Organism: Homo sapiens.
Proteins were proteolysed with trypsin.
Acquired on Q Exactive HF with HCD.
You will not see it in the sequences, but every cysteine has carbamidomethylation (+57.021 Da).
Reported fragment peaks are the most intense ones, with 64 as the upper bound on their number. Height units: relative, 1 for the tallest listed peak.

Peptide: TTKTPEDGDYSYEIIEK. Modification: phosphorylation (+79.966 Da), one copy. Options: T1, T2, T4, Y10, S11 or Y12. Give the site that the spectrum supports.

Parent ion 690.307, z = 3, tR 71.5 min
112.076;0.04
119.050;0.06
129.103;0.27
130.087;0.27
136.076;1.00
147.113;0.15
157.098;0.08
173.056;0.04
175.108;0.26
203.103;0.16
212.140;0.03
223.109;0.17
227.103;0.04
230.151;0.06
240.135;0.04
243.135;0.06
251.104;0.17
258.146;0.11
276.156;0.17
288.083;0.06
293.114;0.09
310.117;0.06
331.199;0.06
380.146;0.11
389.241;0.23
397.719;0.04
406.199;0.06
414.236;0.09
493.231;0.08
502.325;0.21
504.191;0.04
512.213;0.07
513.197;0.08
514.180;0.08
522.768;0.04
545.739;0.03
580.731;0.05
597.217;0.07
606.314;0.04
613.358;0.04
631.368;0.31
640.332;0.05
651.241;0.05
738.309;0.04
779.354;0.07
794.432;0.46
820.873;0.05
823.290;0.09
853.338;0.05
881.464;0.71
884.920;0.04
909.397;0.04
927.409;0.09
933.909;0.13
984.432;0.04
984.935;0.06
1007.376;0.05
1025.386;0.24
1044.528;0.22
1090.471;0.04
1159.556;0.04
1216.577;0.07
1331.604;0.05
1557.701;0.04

For b2 at 203.103, b3 at 331.199 and y15(2+) at 933.909, T4 gives a match and placement on T2 gives none. b2 at 203.103, b3 at 331.199 and y15(2+) at 933.909 will fit T4 but will not fit T1. The ions b9(2+) at 513.197, b9 at 1025.386 and y8 at 1044.528 fit T4 and not Y10. TTKT(+79.97)PEDGDYSYEIIEK, modified at T4.

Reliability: 99%
Annotated peaks:
y1-18: 129.103
y1-17: 130.087
imm Y: 136.076
y1: 147.113
b3-18(2+): 157.098
internal-DG: 173.056
a2: 175.108
b2: 203.103
internal-TK-18: 212.140
internal-YS-28: 223.109
internal-PE: 227.103
internal-TK: 230.151
internal-EI: 243.135
internal-YS: 251.104
y2-18: 258.146
y2: 276.156
internal-DGD: 288.083
internal-YE: 293.114
internal-KT(+79.97): 310.117
b3: 331.199
internal-SYE: 380.146
y3: 389.241
y6(2+): 397.719
internal-YEI: 406.199
b4-98: 414.236
internal-SYEI: 493.231
y4: 502.325
b9-18(2+): 504.191
b4: 512.213
b9(2+): 513.197
internal-PEDGD: 514.180
y8(2+): 522.768
b10-98(2+): 545.739
y5-18: 613.358
y5: 631.368
b6-98: 640.332
b6: 738.309
y13(2+): 779.354
y6: 794.432
y14-98(2+): 820.873
b7: 853.338
y7: 881.464
y15-98(2+): 884.920
b9-98: 927.409
y15(2+): 933.909
y16(2+): 984.432
y16(2+) iso1: 984.935
b9-18: 1007.376
b9: 1025.386
y8: 1044.528
b10-98: 1090.471
y9: 1159.556
y10: 1216.577
y11: 1331.604
y13: 1557.701